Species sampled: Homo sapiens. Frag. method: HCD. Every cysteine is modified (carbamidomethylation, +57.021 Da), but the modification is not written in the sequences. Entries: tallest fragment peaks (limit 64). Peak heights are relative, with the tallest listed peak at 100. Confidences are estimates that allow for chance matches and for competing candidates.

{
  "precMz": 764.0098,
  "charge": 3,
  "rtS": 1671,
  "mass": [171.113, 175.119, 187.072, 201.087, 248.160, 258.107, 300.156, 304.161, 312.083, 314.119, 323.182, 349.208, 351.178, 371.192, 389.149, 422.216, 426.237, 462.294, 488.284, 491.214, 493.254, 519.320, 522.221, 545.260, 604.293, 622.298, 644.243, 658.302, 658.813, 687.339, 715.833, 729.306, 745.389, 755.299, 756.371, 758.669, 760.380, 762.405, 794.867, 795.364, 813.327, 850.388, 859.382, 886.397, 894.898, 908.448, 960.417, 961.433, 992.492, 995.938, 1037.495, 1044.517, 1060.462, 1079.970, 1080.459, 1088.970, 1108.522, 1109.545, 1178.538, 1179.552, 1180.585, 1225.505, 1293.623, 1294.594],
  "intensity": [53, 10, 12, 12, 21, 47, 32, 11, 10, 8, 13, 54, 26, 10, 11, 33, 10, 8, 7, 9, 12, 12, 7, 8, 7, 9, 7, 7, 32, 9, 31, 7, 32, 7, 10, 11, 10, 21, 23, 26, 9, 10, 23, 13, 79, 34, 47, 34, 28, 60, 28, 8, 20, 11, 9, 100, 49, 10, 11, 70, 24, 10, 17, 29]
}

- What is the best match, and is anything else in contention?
  IGEAMAETGHDGETENEGITTK
Estimated probability: 99%

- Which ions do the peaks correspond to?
  248.16	y2 +TK
349.21	y3 +T
462.29	y4 +I
519.32	y5 +G
762.41	y7 +NE
992.49	y9 +TE
1178.54	y11 +GE
715.83	y13++ +HD
794.87	y15++ +TG
859.38	y16++ +E
894.90	y17++ +A
960.42	y18++ +M
995.94	y19++ +A
1060.46	y20++ +E
1088.97	y21++ +G
171.11	b2 +IG
300.16	b3 +E
371.19	b4 +A
850.39	y16-H2O++
886.40	y17-NH3++
1079.97	y21-H2O++
1080.46	y21-NH3++
813.33	b16-NH3++
187.07	internal-GE
201.09	internal-EA
258.11	internal-GEA
389.15	internal-GEAM
795.36	y15++ isotope

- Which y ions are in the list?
  y2, y3, y4, y5, y7, y9, y11, y13, y15, y16, y17, y18, y19, y20 and y21.

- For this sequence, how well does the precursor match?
  That is an error of +0.4 ppm, since the calculated m/z is 764.0095.

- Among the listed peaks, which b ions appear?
  b2, b3 and b4.

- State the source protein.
  Telomere-associated protein RIF1 (RIF1, Q5UIP0), residues 2026 to 2047.